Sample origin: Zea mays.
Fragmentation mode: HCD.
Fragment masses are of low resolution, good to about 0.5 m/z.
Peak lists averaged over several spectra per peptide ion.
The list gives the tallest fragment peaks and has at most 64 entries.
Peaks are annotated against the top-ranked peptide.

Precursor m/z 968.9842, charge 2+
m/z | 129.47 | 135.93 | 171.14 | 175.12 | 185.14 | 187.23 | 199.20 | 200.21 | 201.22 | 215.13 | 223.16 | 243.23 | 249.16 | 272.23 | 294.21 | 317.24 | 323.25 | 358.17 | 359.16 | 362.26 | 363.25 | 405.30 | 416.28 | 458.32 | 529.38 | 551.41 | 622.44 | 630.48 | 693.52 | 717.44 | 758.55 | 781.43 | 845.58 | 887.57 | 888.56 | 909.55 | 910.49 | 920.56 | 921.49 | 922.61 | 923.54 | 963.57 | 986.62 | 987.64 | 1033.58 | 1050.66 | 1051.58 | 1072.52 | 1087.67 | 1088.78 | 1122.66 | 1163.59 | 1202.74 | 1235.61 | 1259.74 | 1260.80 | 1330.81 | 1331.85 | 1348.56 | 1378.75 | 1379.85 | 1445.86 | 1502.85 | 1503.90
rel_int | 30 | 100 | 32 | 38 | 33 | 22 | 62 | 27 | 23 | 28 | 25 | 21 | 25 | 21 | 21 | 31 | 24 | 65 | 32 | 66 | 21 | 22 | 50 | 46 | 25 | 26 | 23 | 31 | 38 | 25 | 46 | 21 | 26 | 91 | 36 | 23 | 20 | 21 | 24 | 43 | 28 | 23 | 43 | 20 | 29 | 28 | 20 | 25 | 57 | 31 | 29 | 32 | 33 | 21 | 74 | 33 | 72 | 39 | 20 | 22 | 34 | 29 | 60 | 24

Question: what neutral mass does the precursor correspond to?
From (m/z − 1.00728) × 2 we get 1935.954 Da.

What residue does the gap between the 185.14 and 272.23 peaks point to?
The match is serine (S): gap 87.09, residue mass 87.03.

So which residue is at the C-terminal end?
R, arginine.

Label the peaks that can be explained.
y1 +R at 175.12; y4 +GAI at 416.28; y5 +I at 529.38; y6 +T at 630.48; y7 +Q at 758.55; y8 +E at 887.57; y9 +V at 986.62; y10 +T at 1087.67; y11 +D at 1202.74; y12 +G at 1259.74; y13 +A at 1330.81; y14 +D at 1445.86; y15 +G at 1502.85; b2 +LA at 185.14; b3 +S at 272.23; b11 at 1050.66; b8-H2O at 717.44; y8 13C at 888.56; y9 13C at 987.64; b11 13C at 1051.58; y10 13C at 1088.78; y12 13C at 1260.80; y13 13C at 1331.85; y15 13C at 1503.90

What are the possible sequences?
LASYGDAGDTVEQTIGAIR
Assignment confidence: 0.99
Next best: none

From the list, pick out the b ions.
b2, b3 and b11.

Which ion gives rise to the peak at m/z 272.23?
m/z 272.23 is due to b3, that is, the first 3 residues (LAS), charge 1+.

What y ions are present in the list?
y1, y4, y5, y6, y7, y8, y9, y10, y11, y12, y13, y14 and y15.